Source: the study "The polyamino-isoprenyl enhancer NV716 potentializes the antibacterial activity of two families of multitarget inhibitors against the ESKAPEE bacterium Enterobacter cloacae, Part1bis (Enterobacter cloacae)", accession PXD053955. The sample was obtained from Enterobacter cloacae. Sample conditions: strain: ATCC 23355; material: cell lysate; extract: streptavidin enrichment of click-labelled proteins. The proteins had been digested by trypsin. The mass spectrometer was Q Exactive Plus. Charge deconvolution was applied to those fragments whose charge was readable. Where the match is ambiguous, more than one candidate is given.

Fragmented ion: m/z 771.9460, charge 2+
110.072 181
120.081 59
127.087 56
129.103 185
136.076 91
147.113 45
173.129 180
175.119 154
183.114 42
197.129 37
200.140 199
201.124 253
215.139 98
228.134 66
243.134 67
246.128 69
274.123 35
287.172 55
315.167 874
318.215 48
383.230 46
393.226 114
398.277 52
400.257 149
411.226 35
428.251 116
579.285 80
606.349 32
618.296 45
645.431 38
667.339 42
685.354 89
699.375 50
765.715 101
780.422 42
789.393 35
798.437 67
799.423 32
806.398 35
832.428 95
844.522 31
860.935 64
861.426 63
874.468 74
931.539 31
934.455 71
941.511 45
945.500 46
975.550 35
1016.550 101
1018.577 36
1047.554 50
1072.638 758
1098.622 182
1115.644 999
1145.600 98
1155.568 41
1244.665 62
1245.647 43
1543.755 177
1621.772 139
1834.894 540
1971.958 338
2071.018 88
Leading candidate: SLNIPSSGAATLIK[+43.0058]K (very likely)
Modifications: carbamylation on K14
Molecular formula: C67H119N19O22
Calculated monoisotopic mass: 1541.8777 Da
Error: -0.2 ppm
Cleavages seen: 7 of 14
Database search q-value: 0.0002
Species: Enterobacter cloacae
Identified fragments: 147.113 is y1 | 318.215 is y2 | 645.431 is y5 | 844.522 is y8 | 1115.644 is y11 | 201.124 is b2 | 315.167 is b3 | 428.251 is b4 | 699.375 is b7 | 129.103 is y1-H2O | 1098.622 is y11-NH3 | 606.349 is y12-NH3 2+ | 183.114 is b2-H2O | 411.226 is b4-NH3 | 173.129 is a2 | 287.172 is a3 | 400.257 is a4 | 398.277 is int(LIK[+43.0058])